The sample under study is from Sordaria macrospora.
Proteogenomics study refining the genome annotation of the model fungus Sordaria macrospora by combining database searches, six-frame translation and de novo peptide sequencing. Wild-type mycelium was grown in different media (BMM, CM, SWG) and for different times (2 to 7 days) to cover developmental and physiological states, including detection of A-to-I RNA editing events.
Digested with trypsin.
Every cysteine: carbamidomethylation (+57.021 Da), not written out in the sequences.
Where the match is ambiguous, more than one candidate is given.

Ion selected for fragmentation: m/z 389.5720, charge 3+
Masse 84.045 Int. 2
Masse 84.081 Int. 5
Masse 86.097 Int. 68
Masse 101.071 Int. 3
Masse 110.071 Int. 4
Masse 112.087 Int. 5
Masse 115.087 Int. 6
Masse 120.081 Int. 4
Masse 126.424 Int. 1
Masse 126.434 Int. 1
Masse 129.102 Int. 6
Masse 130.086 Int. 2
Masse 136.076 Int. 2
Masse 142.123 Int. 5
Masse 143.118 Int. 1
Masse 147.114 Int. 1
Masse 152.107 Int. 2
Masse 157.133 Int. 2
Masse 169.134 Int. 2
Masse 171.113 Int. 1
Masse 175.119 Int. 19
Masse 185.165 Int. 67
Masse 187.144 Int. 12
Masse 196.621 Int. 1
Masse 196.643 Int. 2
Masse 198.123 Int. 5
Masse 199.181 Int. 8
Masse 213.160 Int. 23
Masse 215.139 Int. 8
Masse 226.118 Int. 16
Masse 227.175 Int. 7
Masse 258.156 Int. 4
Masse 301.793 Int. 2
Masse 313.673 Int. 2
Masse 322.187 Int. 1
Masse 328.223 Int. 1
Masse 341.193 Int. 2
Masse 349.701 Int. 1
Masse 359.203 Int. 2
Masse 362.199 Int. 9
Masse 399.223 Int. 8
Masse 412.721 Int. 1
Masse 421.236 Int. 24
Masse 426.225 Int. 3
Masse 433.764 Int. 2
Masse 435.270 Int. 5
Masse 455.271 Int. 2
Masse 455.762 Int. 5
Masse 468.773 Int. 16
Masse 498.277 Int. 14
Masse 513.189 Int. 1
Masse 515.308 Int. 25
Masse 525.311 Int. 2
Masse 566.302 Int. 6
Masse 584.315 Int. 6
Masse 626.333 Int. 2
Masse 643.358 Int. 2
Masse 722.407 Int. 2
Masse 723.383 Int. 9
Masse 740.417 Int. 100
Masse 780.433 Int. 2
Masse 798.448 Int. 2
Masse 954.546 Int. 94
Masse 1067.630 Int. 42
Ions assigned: [(84.045, "Q-NH3 immonium"), (86.097, "L/I immonium"), (101.071, "Q immonium"), (112.087, "R-NH3 immonium"), (175.119, "y1"), (185.165, "a2"), (187.144, "int. LT-CO"), (198.123, "int. PQ-CO"), (199.181, "int. LL-CO"), (213.160, "b2"), (215.139, "int. LT"), (226.118, "int. PQ"), (227.175, "int. LL"), (258.156, "y4++"), (313.673, "y5-NH3++"), (322.187, "y5++"), (328.223, "int. LLT"), (341.193, "int. PSR"), (362.199, "y6-NH3++"), (412.721, "y7-NH3++"), (421.236, "y7++"), (468.773, "y8-H2O++"), (498.277, "y4-NH3"), (515.308, "y4"), (525.311, "y9-H2O++"), (566.302, "int. PQPSR"), (626.333, "y5-NH3"), (643.358, "y5"), (722.407, "y6-H2O"), (723.383, "y6-NH3"), (740.417, "y6"), (954.546, "y8"), (1067.630, "y9")]
Peptide candidates:
- VLLTPQPSRR	secure
Calculated mass: 1165.6931 Da